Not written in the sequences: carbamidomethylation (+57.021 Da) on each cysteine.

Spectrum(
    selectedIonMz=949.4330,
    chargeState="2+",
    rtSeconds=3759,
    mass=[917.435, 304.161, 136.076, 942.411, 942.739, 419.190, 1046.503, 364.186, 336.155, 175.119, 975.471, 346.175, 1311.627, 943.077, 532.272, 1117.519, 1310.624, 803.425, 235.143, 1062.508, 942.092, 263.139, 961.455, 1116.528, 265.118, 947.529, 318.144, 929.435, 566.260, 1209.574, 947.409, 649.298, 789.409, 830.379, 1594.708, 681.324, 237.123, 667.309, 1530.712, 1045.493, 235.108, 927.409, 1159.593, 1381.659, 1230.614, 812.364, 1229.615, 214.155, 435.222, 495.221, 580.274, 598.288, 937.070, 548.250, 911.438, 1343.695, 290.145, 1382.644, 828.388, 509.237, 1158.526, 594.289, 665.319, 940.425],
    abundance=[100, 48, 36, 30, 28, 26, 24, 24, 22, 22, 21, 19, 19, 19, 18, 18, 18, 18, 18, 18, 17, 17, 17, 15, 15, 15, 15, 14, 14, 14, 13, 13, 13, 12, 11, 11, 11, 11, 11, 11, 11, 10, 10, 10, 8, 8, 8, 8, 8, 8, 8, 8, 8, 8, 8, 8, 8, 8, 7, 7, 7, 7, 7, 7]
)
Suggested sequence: unassigned
Precursor neutral mass: 1896.851 Da

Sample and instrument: The sample analysed here came from Synechocystis sp. PCC 6803 substr. GT-S. The proteins were cleaved with trypsin. Tandem mass spectra were obtained on Q Exactive HF.